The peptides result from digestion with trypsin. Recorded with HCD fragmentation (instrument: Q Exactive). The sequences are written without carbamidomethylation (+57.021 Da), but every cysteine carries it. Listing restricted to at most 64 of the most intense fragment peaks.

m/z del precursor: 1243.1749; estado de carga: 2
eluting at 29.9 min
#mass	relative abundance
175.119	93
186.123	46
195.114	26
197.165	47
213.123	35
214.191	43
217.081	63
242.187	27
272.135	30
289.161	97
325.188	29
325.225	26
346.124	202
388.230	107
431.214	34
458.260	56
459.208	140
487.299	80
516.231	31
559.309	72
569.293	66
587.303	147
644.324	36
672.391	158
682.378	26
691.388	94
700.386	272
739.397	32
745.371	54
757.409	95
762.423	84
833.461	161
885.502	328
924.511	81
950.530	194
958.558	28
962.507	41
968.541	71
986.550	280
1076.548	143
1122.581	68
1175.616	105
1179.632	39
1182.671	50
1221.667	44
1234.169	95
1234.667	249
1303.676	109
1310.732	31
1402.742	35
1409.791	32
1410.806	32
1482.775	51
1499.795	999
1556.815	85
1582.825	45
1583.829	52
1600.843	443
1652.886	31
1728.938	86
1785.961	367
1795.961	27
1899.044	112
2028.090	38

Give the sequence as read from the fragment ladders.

Precursor at m/z 1243.1749 and 2+, hence neutral mass 2484.335 Da.

y ions: C-terminus first, starting mass water plus a proton (19.018):
y1 175.119: +156.101 = R
y2 289.161: +114.042 = N
y3 388.230: +99.069 = V
y4 487.299: +99.069 = V
y6 691.388: +204.089 = a gap, perhaps F + G
y7 762.423: +71.035 = A
y8 833.461: +71.038 = A
y9 962.507: +129.046 = E
y10 1076.548: +114.041 = N
y11 1175.616: +99.068 = V
y12 1303.676: +128.060 = Q
y13 1402.742: +99.066 = V
y14 1499.795: +97.053 = P
y15 1600.843: +101.048 = T
y16 1728.938: +128.095 = K
y17 1785.961: +57.023 = G
y18 1899.044: +113.083 = L/I
y19 2028.090: +129.046 = E
What remains between the final y ion and the whole peptide (MH+)? 457.25 = residues left unassigned

Series: b; read from: N-terminus; start: a proton (1.007):
b2 242.187: +241.180 = a gap, perhaps K + L/I
b4 458.260: +216.073 = a gap, perhaps D + T, or E + S
b5 587.303: +129.043 = E
b6 700.386: +113.083 = L/I
b7 757.409: +57.023 = G
b8 885.502: +128.093 = K
b9 986.550: +101.048 = T
b11 1182.671: +196.121 = a gap, perhaps P + V
b12 1310.732: +128.061 = Q
b13 1409.791: +99.059 = V
b15 1652.886: +243.095 = a gap, perhaps D + Q, or E + N, or G + W

Partial sequence: [gap 241.180][gap 216.073]ELGKTPVQVNEAA[gap 204.089]VVNR. L is written for L/I.

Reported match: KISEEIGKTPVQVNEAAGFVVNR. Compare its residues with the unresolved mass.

KI accounts for the 241.180 gap (calc. 241.179).
SE accounts for the 216.073 gap (calc. 216.075).
GF accounts for the 204.089 gap (calc. 204.090).
Peptide mass: 2484.334 Da (calculated).

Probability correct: 99%
Interpreted peaks: 175.12 [y1], 289.16 [y2], 388.23 [y3], 487.30 [y4], 691.39 [y6], 762.42 [y7], 833.46 [y8], 962.51 [y9], 1076.55 [y10], 1175.62 [y11], 1303.68 [y12], 1402.74 [y13], 1499.80 [y14], 1600.84 [y15], 1728.94 [y16], 1785.96 [y17], 1899.04 [y18], 2028.09 [y19], 1122.58 [y21 2+], 242.19 [b2], 458.26 [b4], 587.30 [b5], 700.39 [b6], 757.41 [b7], 885.50 [b8], 986.55 [b9], 1182.67 [b11], 1310.73 [b12], 1409.79 [b13], 1652.89 [b15], 272.14 [y2-NH3], 1482.78 [y14-NH3], 1582.83 [y15-H2O], 1583.83 [y15-NH3], 569.29 [b5-H2O], 682.38 [b6-H2O], 739.40 [b7-H2O], 968.54 [b9-H2O], 214.19 [a2], 559.31 [a5], 672.39 [a6], 958.56 [a9], 1234.17 [parent-H2O 2+], 1234.67 [parent-NH3 2+], 186.12 [int GK], 217.08 [int SE], 325.19 [int PVQ], 346.12 [int SEE], 459.21 [int ISEE], 1410.81 [b13 iso1]